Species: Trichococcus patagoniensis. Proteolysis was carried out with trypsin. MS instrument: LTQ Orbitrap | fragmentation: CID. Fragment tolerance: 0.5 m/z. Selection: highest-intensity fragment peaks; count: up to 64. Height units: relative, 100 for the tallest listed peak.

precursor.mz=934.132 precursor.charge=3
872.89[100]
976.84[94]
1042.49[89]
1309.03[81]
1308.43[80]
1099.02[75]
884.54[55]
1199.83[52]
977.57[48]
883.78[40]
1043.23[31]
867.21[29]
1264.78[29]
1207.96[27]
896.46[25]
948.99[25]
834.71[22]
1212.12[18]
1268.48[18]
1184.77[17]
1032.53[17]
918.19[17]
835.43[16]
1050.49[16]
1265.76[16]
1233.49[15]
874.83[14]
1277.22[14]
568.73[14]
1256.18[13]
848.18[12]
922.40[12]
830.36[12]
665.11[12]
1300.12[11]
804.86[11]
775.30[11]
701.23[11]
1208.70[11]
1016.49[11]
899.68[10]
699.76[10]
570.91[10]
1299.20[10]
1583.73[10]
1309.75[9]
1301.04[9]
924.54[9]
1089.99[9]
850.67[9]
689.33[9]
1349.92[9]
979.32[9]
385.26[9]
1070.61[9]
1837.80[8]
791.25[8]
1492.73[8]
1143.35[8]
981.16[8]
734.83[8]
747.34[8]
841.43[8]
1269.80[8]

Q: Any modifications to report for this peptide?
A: Yes. Present: dioxidation on W5.

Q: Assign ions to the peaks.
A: y7 = 775.30 | y9 +EK = 1032.53 | y11 +NS = 1233.49 | y14^2 +AYL = 791.25 | y15^2 +S = 834.71 | y16^2 +V = 883.78 | y18^2 +GE = 976.84 | y19^2 +M = 1042.49 | y20^2 +L = 1099.02 | y21^2 +W(diox) = 1207.96 | y23^2 +SN = 1309.03 | y23^3 = 872.89 | y24^3 +A = 896.46 | b15^2 = 841.43 | b23^2 = 1277.22 | y13-17 = 1492.73 | y13-17^2 = 747.34 | y22-18^2 = 1256.18 | b7-18 = 830.36 | b9-18 = 1016.49

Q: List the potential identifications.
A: LASNW(diox)LMGEVSAYLNSEKVELADTK
ID confidence: 0.90